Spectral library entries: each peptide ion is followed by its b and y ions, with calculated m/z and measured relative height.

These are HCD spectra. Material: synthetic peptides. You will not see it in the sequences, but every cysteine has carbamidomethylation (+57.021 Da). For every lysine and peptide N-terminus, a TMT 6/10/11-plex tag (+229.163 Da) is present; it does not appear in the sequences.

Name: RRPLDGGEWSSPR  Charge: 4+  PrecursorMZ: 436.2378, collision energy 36
136.589 , 35 y2++
175.119 , 353 y1+
180.106 , 24 y3++
271.690 , 24 b2++
272.172 , 412 y2+
289.850 , 235 b5+++
308.857 , 35 b6+++
327.865 , 59 b7+++
359.204 , 424 y3+
370.879 , 94 b8+++
376.758 , 59 b4++
386.271 , 35 b1+
432.905 , 12 b9+++
434.272 , 506 b5++
446.236 , 1000 y4+
462.782 , 94 b6++
491.293 , 329 b7++
555.815 , 741 b8++
632.315 , 141 y5+
648.854 , 47 b9++
875.401 , 12 y8+

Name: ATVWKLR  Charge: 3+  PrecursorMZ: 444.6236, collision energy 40
175.119 , 1000 y1+
288.203 , 120 y2+
301.207 , 350 b1+
402.255 , 750 b2+
416.274 , 40 y4++
465.808 , 70 y5++
501.323 , 520 b3+
516.332 , 130 y6++
522.834 , 310 b5++
645.461 , 70 y3+
687.403 , 240 b4+
831.540 , 130 y4+
930.609 , 40 y5+

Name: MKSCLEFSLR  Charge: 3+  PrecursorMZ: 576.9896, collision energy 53
175.119 , 1000 y1+
288.203 , 110 y2+
359.738 , 80 b2++
361.211 , 200 b1+
375.235 , 90 y3+
403.254 , 160 b3++
483.269 , 420 b4++
522.303 , 190 y4+
539.811 , 90 b5++
604.333 , 110 b6++
651.346 , 40 y5+
764.430 , 50 y6+
924.461 , 30 y7+
1011.493 , 30 y8+

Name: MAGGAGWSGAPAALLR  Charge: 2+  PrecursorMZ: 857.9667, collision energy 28
175.119 , 730 y1+
288.203 , 130 y2+
361.211 , 1000 b1+
401.287 , 90 y3+
432.248 , 870 b2+
472.324 , 100 y4+
489.269 , 310 b3+
546.291 , 340 b4+
617.328 , 520 b5+
640.414 , 310 y6+
674.349 , 370 b6+
768.473 , 340 y8+
855.505 , 570 y9+
860.429 , 490 b7+
947.461 , 230 b8+
1041.584 , 200 y10+
1075.519 , 730 b10+
1098.605 , 500 y11+
1169.643 , 120 y12+
1226.664 , 210 y13+
1283.686 , 600 y14+
1314.646 , 210 b13+
1354.723 , 740 y15+
1427.730 , 130 b14+
1540.814 , 200 b15+

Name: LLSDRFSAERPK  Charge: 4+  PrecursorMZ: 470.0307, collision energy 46
237.168 , 150 y2++
315.218 , 110 y3++
343.254 , 950 b1+
376.276 , 690 y1+
407.242 , 90 y8+++
407.753 , 190 b5++
415.258 , 80 y5++
456.338 , 470 b2+
458.774 , 180 y6++
473.328 , 1000 y2+
481.287 , 20 b6++
524.803 , 110 b7++
532.309 , 210 y7++
543.370 , 180 b3+
560.322 , 80 b8++
624.843 , 100 b9++
658.397 , 410 b4+
916.541 , 60 y6+

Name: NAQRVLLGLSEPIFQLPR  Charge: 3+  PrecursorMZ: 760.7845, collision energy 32
272.172 , 111 y2+
350.209 , 222 b4++
435.763 , 222 y7++
456.285 , 111 b6++
512.827 , 222 b7++
541.338 , 222 b8++
597.880 , 222 b9++
641.396 , 222 b10++
660.383 , 222 y5+
705.917 , 1000 b11++
754.443 , 111 b12++
810.985 , 333 b13++
870.520 , 556 y7+
884.520 , 111 b14++
948.549 , 222 b15++
1086.594 , 111 y9+

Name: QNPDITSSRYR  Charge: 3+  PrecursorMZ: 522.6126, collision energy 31
175.119 , 120 y1+
334.677 , 30 y5++
358.229 , 70 b1+
385.201 , 30 y6++
441.743 , 1000 y7++
472.272 , 270 b2+
547.783 , 60 y9++
581.315 , 30 y4+
604.805 , 50 y10++
614.828 , 80 b9++
668.347 , 70 y5+
684.351 , 940 b4+
696.359 , 80 b10++
769.395 , 60 y6+
797.435 , 80 b5+

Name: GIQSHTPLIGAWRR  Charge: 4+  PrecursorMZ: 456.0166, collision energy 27
175.119 , 100 y1+
323.183 , 10 y5++
323.531 , 30 y8+++
376.716 , 210 b5++
379.725 , 20 y6++
400.276 , 90 b2+
402.900 , 70 y10+++
427.240 , 310 b6++
431.911 , 20 y11+++
484.793 , 1000 y8++
517.299 , 20 y3+
528.334 , 110 b3+
532.309 , 120 b8++
535.317 , 370 y9++
549.649 , 30 b13+++
603.846 , 60 y10++
615.366 , 140 b4+
617.361 , 20 b10++
645.358 , 20 y5+
647.362 , 60 y11++

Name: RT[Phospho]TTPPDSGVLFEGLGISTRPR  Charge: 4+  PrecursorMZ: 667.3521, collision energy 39
175.119 , 240 y1+
193.639 , 110 b1++
272.172 , 350 y2+
284.146 , 590 b2++
308.680 , 50 y5++
334.670 , 100 b3++
385.194 , 80 b4++
386.271 , 80 b1+
393.733 , 160 y7++
428.273 , 50 y3+
450.275 , 80 y8++
478.785 , 630 y9++
529.320 , 90 y4+
539.760 , 210 b7++
543.307 , 220 y10++
600.992 , 40 y17+++
611.787 , 190 b9++
616.353 , 220 y5+
616.841 , 590 y11++
633.343 , 380 y18+++
661.321 , 350 b10++
673.383 , 510 y12++
717.863 , 230 b11++
722.917 , 60 y13++
729.437 , 40 y6+
751.428 , 250 y14++
786.458 , 270 y7+
794.944 , 1000 y15++
852.457 , 320 y16++
899.542 , 50 y8+
900.984 , 680 y17++
949.510 , 640 y18++
956.564 , 190 y9+
1050.558 , 120 y20++
1085.606 , 60 y10+
1232.675 , 70 y11+